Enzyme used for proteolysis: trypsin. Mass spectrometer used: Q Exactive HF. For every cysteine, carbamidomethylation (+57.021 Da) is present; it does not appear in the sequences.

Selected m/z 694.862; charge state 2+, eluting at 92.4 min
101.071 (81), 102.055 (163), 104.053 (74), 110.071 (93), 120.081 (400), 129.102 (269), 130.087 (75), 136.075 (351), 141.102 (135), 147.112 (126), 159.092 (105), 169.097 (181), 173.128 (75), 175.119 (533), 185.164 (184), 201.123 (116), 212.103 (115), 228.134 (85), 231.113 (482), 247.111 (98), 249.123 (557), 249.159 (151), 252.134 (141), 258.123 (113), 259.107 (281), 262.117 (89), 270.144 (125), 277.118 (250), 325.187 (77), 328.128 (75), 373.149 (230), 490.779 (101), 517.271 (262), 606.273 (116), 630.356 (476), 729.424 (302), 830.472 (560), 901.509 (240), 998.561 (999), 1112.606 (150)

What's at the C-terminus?
Arginine (R)

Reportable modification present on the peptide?
No modification to report.

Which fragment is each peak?
175.119: y1, 517.271: y4, 630.356: y5, 729.424: y6, 830.472: y7, 901.509: y8, 998.561: y9, 1112.606: y10, 277.118: b2, 490.779: y9-H2O^2, 259.107: b2-H2O, 373.149: b3-H2O, 102.055: a1, 249.123: a2, 141.102: internal PA-CO, 169.097: internal PA, 173.128: internal TV-CO, 201.123: internal TV, 212.103: internal NP, 228.134: internal IN, 252.134: internal PAT-H2O, 262.117: internal FN, 270.144: internal PAT, 120.081: imm(F)

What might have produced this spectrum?
EFNPATVINLDR, very high

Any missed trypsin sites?
None.